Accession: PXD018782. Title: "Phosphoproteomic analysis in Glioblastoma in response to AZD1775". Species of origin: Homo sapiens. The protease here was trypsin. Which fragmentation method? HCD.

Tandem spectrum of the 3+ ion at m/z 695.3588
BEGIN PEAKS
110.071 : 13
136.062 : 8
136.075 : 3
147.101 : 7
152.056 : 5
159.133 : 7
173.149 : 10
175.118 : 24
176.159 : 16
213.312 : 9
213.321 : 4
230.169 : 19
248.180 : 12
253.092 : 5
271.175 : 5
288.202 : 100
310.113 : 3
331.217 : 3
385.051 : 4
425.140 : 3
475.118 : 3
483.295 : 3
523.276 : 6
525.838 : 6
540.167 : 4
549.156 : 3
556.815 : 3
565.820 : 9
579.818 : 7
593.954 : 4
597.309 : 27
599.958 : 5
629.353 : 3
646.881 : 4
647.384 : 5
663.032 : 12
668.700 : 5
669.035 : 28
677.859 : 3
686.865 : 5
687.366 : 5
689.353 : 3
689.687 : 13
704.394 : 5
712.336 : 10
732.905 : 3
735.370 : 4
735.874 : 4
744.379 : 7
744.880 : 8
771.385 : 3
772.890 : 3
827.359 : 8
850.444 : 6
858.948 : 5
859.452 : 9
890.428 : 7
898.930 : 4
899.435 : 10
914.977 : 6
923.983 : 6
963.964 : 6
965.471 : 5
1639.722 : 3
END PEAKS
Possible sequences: {"(tmt)-TK(tmt)Y(ph)NLVDDGHDLR": "99%"}
Elemental formula: C82[13C]8H145N22[15N]2O30P
Monoisotopic mass: 2083.0505 Da
Intensity explained: 52%
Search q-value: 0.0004
Protein: Carboxyl-terminal PDZ ligand of neuronal nitric oxide synthase protein (NOS1AP, O75052)
Observed mass: 2083.055 Da
Matched peaks:
* 288.202 = y2
* 597.309 = y5
* 175.118 = y1
* 230.169 = cleaved tag
* 110.071 = imm H
* 712.336 = y6
* 744.880 = b8++ iso1
* 827.359 = y7
* 579.818 = b5++
* 744.379 = b8++
* 523.276 = b4++
* 687.366 = b7++ iso1
* 271.175 = y2-NH3
* 686.865 = b7++
* 253.092 = internal HD
* 898.930 = b11++
* 735.874 = b8-H2O++ iso1
* 735.370 = b8-H2O++
* 425.140 = internal DDGH
* 310.113 = internal DGH
* 331.217 = b1
* 677.859 = b7-H2O++
* 689.353 = precursor-H2O+++
* 772.890 = b9++
* 629.353 = b6++
* 136.075 = imm Y